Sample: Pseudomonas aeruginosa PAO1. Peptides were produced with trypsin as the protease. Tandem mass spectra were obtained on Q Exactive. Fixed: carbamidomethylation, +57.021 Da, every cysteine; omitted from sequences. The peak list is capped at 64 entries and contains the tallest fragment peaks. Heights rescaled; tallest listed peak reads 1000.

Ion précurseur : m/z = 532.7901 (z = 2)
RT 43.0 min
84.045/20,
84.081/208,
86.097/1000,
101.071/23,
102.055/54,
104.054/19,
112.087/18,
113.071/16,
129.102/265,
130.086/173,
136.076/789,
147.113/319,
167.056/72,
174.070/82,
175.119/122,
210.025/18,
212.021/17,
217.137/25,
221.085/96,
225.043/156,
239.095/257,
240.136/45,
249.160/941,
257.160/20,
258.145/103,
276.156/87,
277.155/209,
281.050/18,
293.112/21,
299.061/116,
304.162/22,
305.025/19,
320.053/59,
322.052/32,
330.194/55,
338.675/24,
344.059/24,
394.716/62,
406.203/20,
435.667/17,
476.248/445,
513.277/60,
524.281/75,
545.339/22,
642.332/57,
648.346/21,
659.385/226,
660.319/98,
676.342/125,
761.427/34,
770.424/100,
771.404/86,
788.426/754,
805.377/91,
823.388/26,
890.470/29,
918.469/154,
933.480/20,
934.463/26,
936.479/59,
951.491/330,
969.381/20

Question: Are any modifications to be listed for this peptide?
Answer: Negative.

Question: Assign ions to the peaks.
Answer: 147.113 is y_1 +K; 276.156 is y_2 +E; 545.339 is y_4 +RI; 659.385 is y_5 +N; 330.194 is y_5^2; 788.426 is y_6 +E; 394.716 is y_6^2; 951.491 is y_7 +Y; 476.248 is y_7^2; 277.155 is b_2 +LY; 676.342 is b_5 +ENR; 338.675 is b_5^2; 918.469 is b_7 +IE; 129.102 is y_1-H2O; 130.086 is y_1-NH3; 258.145 is y_2-H2O; 933.480 is y_7-H2O; 934.463 is y_7-NH3; 249.160 is a_2; 648.346 is a_5; 890.470 is a_7; 524.281 is parent-NH3^2; 293.112 is int YE; 513.277 is int ENRI; 84.045 is imm(E-H2O); 84.081 is imm(K-NH3); 86.097 is imm(L/I); 102.055 is imm(E); 112.087 is imm(R-NH3); 136.076 is imm(Y)

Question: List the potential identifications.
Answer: LYENRIEK
Est. probability: 0.99
Other candidates: n/a

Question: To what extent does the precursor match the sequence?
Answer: The calculated m/z is 532.7904, so the error is -0.5 ppm.

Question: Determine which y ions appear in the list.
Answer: y1, y2, y4, y5, y6 and y7.

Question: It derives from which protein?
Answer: Inosine-5'-monophosphate dehydrogenase (guaB, Q9HXM5), residues 174 to 181.